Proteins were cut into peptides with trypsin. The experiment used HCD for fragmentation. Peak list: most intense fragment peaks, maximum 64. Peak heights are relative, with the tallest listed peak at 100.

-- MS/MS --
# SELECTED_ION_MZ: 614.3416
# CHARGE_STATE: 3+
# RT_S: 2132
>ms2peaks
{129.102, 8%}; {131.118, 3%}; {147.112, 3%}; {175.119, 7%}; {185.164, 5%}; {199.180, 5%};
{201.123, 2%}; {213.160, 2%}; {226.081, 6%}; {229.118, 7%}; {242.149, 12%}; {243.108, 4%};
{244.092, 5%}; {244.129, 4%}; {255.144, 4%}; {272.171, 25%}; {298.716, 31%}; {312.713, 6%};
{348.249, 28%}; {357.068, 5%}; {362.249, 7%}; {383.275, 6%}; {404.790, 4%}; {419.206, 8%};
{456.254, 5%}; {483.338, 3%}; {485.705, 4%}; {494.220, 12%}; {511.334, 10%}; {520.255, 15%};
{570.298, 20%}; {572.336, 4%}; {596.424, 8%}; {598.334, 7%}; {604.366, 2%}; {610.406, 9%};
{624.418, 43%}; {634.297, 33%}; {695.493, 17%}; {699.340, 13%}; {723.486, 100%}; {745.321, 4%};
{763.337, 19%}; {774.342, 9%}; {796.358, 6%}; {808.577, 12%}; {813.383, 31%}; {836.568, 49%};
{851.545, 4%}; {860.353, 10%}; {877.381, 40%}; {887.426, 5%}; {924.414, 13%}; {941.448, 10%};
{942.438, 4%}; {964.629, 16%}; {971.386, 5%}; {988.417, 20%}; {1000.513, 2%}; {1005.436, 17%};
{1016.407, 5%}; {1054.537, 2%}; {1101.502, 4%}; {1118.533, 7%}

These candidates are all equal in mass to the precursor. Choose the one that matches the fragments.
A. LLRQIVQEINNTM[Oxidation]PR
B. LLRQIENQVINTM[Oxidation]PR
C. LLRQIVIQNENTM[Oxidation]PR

LLRQIVIQNENTM[Oxidation]PR, labeled C. A count of matched b and y ions gives 14 for A, 10 for B and 18 for C.

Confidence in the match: high, 99%
Fragment matches:
175.119: y(1)+
185.164: internal-IV-CO
199.180: a(2)+
213.160: internal-IV
226.081: internal-NE-H2O
242.149: internal-QI
243.108: internal-QN
244.092: internal-NE
255.144: y(2)-NH3+
272.171: y(2)+
312.713: b(5)++
362.249: b(6)++
383.275: b(3)+
419.206: y(3)+
456.254: y(4)-CH4SO+
483.338: a(4)+
494.220: y(8)-H2O++
511.334: b(4)+
520.255: y(4)+
570.298: y(5)-CH4SO+
596.424: a(5)+
604.366: b(10)++
624.418: b(5)+
634.297: y(5)+
695.493: a(6)+
699.340: y(6)-CH4SO+
723.486: b(6)+
763.337: y(6)+
808.577: a(7)+
813.383: y(7)-CH4SO+
836.568: b(7)+
860.353: y(7)-NH3+
877.381: y(7)+
941.448: y(8)-CH4SO+
964.629: b(8)+
988.417: y(8)-NH3+
1005.436: y(8)+
1101.502: y(9)-NH3+
1118.533: y(9)+